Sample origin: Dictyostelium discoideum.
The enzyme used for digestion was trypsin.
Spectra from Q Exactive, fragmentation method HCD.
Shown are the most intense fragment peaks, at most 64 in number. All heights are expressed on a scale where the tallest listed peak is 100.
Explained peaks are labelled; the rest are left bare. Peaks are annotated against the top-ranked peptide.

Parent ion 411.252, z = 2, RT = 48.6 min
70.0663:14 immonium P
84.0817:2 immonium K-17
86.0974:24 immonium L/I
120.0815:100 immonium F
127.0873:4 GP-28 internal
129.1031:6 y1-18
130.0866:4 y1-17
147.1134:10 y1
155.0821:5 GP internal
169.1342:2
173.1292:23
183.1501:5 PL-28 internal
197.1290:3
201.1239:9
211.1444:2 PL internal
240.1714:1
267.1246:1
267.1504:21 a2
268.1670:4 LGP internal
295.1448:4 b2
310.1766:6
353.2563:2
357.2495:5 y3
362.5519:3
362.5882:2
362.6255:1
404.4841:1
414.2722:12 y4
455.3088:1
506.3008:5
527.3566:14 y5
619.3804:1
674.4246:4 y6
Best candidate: FFLGPLK, firm, 99%
Modified residues: none | Chemical formula: C43H64N8O8 | Backbone bonds with an ion: 5 of 6 | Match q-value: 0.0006 | Taxon: Dictyostelium discoideum | Precursor neutral mass: 820.489 Da | Residues whose order the peaks leave open: P5-L6